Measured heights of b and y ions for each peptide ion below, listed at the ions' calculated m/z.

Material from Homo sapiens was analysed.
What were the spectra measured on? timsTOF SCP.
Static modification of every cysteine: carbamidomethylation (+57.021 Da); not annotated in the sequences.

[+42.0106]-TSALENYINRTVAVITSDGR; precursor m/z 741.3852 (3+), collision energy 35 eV
302.135 | 86 = b3
415.219 | 39 = b4
434.199 | 34 = y4
459.256 | 66 = y9++
535.247 | 89 = y5
544.261 | 54 = b5
644.852 | 100 = y12++
648.331 | 62 = y6
653.325 | 76 = b11++
658.304 | 29 = b6
701.394 | 27 = y13++
702.859 | 15 = b12++
738.378 | 5 = b13++
747.400 | 61 = y7
782.926 | 32 = y14++
818.437 | 71 = y8
821.368 | 36 = b7
839.947 | 35 = y15++
904.469 | 54 = y16++
934.452 | 25 = b8
961.010 | 54 = y17++

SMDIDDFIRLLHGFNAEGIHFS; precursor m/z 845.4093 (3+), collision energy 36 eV
253.118 | 8 = y2
334.107 | 72 = b3
390.177 | 53 = y3
560.283 | 70 = y5
562.218 | 32 = b5
603.795 | 47 = b10++
608.281 | 21 = y11++
689.325 | 79 = y6
728.866 | 85 = b12++
757.377 | 100 = b13++
937.397 | 50 = b8
1021.474 | 29 = y9
1044.519 | 47 = y18++
1078.495 | 32 = y10
1101.061 | 87 = y19++

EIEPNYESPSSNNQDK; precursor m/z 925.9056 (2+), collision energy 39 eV
372.177 | 89 = b3
618.284 | 23 = y5
889.401 | 15 = y8
962.410 | 22 = b8
976.433 | 100 = y9
1233.527 | 85 = b11
1268.539 | 65 = y11

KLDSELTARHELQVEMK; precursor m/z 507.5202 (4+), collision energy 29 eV
278.153 | 84 = y2
407.196 | 24 = y3
438.728 | 58 = y7++
444.245 | 55 = b4
506.264 | 13 = y4
507.258 | 47 = y8++
573.288 | 26 = b5
576.312 | 53 = b10++
620.827 | 76 = y10++
634.323 | 50 = y5
640.833 | 92 = b11++
671.351 | 61 = y11++
697.375 | 100 = b12++
727.893 | 49 = y12++
761.405 | 62 = b13++
835.930 | 57 = y14++
893.444 | 80 = y15++

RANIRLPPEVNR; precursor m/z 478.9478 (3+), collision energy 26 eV
388.230 | 51 = y3
455.272 | 33 = b4
573.841 | 85 = b10++
614.326 | 60 = y5
630.862 | 100 = b11++
639.867 | 87 = y11++
711.378 | 20 = y6
824.462 | 62 = y7

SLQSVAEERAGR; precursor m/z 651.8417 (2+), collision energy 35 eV
303.178 | 100 = y3
329.182 | 38 = b3
459.279 | 73 = y4
586.320 | 48 = b6
588.321 | 68 = y5
717.364 | 17 = y6
788.401 | 41 = y7
887.469 | 65 = y8
974.501 | 27 = y9
1102.560 | 38 = y10
1128.564 | 42 = b11

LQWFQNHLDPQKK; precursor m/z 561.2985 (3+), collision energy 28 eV
242.150 | 55 = b2
275.208 | 64 = y2
428.229 | 49 = b3
490.270 | 62 = y8++
500.319 | 73 = y4
554.299 | 71 = y9++
575.298 | 26 = b4
615.346 | 45 = y5
627.833 | 60 = y10++
703.356 | 41 = b5
704.344 | 57 = b11++
720.873 | 100 = y11++
728.430 | 68 = y6
784.902 | 75 = y12++
865.489 | 30 = y7
979.532 | 38 = y8
1107.591 | 22 = y9

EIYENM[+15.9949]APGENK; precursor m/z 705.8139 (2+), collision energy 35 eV
243.134 | 39 = b2
261.156 | 66 = y2
406.197 | 28 = b3
447.220 | 46 = y4
535.240 | 41 = b4
544.273 | 100 = y5
615.310 | 46 = y6
762.345 | 20 = y7
796.318 | 21 = b6
867.355 | 31 = b7
876.388 | 35 = y8
1005.431 | 35 = y9
1150.472 | 26 = b10
1168.494 | 29 = y10